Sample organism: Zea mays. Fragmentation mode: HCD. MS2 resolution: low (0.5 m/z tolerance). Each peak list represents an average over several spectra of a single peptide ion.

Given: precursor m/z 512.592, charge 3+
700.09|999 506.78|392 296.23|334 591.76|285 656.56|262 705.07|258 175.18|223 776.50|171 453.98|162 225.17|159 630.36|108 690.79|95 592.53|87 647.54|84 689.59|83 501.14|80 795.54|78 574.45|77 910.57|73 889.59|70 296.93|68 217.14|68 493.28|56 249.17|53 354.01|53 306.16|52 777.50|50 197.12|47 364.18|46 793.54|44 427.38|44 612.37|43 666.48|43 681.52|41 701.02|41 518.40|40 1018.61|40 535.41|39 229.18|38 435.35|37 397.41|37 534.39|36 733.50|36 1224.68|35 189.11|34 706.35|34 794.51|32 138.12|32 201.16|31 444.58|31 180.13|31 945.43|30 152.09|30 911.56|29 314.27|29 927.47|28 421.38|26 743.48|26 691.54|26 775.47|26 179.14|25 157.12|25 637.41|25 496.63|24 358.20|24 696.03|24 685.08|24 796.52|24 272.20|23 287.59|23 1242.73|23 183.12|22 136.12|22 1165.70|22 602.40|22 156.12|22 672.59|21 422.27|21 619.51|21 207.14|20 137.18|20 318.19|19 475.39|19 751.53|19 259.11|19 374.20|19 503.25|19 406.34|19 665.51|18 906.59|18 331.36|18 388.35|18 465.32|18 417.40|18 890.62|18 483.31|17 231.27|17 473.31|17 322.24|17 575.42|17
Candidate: HSEFEISDFLRR
Certainty: 0.99
Calculated mass: 1534.7528 Da
Share of listed intensity explained: 62%
Fragment annotation:
- 175.18: y1
- 197.12: a2
- 225.17: b2
- 296.23: y4++
- 314.27: y2-NH3
- 397.41: y6++
- 427.38: y3-NH3
- 453.98: y7++
- 501.14: b4
- 506.78: precursor-H2O+++
- 518.40: y8++
- 574.45: y4-NH3
- 575.42: y4-NH3 M+1
- 591.76: y9++
- 612.37: b5-H2O
- 630.36: b5
- 647.54: y10-H2O++
- 656.56: y10++
- 681.52: b11++
- 689.59: y5-NH3
- 690.79: y11-H2O++
- 700.09: y11++
- 706.35: y5
- 743.48: b6
- 776.50: y6-NH3
- 777.50: y6-NH3 M+1
- 793.54: y6
- 906.59: y7
- 945.43: b8